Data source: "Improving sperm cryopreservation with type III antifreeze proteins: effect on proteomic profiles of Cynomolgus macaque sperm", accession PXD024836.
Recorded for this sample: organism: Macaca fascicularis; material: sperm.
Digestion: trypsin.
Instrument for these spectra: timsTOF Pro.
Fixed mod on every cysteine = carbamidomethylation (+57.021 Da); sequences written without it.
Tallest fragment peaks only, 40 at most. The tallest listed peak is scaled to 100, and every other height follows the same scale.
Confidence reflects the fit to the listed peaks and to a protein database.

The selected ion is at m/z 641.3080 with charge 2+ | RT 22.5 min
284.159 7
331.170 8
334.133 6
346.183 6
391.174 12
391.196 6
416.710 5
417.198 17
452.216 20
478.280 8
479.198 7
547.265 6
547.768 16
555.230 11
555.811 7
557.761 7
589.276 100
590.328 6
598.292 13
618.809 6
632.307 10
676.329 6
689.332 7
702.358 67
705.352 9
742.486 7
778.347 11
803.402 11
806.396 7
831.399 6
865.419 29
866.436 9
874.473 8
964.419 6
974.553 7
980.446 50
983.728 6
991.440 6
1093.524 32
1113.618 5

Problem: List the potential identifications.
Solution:
#1 STLDYLHYNR [very high]

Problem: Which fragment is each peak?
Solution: 452.216 y3+ +YNR | 589.276 y4+ +H | 702.358 y5+ +L | 865.419 y6+ +Y | 980.446 y7+ +D | 1093.524 y8+ +L | 547.265 y8++ | 417.198 b4+ | 284.159 b3-H2O+ | 632.307 precursor-H2O++

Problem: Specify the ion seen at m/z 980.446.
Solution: The peak at m/z 980.446 is assigned to y7+, which represents the last 7 residues (DYLHYNR), charge 1+.

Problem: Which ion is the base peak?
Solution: Assignment for m/z 589.276: y4+, i.e. the last 4 residues (HYNR), charge 1+.

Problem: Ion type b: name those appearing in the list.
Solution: b4.

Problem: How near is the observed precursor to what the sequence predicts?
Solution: Calculation gives m/z 641.3148, hence an error of -10.5 ppm.